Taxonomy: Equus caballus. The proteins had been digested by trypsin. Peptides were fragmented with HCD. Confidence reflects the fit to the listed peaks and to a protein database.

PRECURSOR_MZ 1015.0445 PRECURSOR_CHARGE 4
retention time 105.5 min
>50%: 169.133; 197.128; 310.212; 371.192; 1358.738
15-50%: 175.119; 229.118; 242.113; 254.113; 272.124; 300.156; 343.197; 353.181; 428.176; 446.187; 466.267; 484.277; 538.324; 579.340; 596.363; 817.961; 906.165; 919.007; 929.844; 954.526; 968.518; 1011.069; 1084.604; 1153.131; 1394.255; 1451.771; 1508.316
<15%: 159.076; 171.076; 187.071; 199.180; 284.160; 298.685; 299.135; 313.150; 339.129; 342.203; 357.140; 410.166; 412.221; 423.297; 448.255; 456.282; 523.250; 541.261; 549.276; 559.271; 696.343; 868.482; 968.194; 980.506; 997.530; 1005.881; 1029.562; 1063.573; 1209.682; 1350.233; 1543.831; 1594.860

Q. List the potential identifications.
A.
#1 SSPVIIDASTAIDAPSNLHFLATTPNSLLISWQPPRAR [secure]

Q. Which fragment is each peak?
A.
m/z 159.076: int(AS)
m/z 169.133: int(PV-CO)
m/z 175.119: y1
m/z 187.071: int(DA)
m/z 197.128: int(PV)
m/z 229.118: int(ID)
m/z 254.113: b3-H2O
m/z 272.124: b3
m/z 284.160: int(SPV)
m/z 298.685: y5++
m/z 299.135: int(PSN)
m/z 300.156: int(IDA)
m/z 310.212: int(PVI)
m/z 313.150: int(TPN)
m/z 342.203: int(IID)
m/z 343.197: a4
m/z 353.181: b4-H2O
m/z 371.192: b4
m/z 412.221: int(PSNL)
m/z 423.297: int(PVII)
m/z 456.282: a5
m/z 466.267: b5-H2O
m/z 484.277: b5
m/z 538.324: int(PVIID)
m/z 549.276: int(PSNLH)
m/z 596.363: y5
m/z 696.343: int(PSNLHF)
m/z 817.961: y14++
m/z 868.482: y15++
m/z 906.165: y24+++
m/z 919.007: y16++
m/z 929.844: y25+++
m/z 954.526: y17++
m/z 980.506: y8-NH3
m/z 997.530: y8
m/z 1005.881: y27+++
m/z 1011.069: y18++
m/z 1029.562: y28+++
m/z 1084.604: y19++
m/z 1153.131: y20++
m/z 1209.682: y21++
m/z 1350.233: y24-NH3++
m/z 1358.738: y24++
m/z 1394.255: y25++
m/z 1451.771: y26++
m/z 1508.316: y27++
m/z 1543.831: y28++